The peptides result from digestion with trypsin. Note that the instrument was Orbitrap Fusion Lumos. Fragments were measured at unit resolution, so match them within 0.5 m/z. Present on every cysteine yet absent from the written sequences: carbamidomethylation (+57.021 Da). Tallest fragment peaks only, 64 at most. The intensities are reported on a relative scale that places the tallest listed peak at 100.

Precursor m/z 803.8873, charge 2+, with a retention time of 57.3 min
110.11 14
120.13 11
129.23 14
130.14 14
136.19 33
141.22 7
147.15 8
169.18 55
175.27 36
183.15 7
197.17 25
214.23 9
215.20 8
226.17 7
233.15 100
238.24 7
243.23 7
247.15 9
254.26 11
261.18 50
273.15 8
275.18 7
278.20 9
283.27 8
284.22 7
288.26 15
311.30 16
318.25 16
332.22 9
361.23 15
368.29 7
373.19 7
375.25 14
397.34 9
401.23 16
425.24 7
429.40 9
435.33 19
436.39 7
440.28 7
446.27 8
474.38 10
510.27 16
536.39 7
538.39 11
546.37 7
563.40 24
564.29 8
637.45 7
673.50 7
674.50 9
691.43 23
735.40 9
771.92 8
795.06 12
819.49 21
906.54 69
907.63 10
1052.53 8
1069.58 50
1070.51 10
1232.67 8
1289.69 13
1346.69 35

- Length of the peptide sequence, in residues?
  Its length is 13 residues.

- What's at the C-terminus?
  The residue is arginine (R).

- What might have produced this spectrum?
  M[Oxidation]LGGYYSQQQFLR
Probability correct: 99%
Runners-up: none close

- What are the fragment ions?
  175.27: y1, 288.26: y2, 435.33: y3, 563.40: y4, 691.43: y5, 819.49: y6, 906.54: y7, 1069.58: y8, 1232.67: y9, 1289.69: y10, 1346.69: y11, 261.18: b2, 318.25: b3, 375.25: b4, 538.39: b5, 546.37: y4-17, 673.50: y5-18, 1052.53: y8-17, 243.23: b2-18, 233.15: a2, 510.27: a5, 795.06: prec-18^2, 136.19: Imm-Y, 436.39: y3+i, 564.29: y4+i, 907.63: y7+i, 1070.51: y8+i

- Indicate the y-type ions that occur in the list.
  y1, y2, y3, y4, y5, y6, y7, y8, y9, y10 and y11.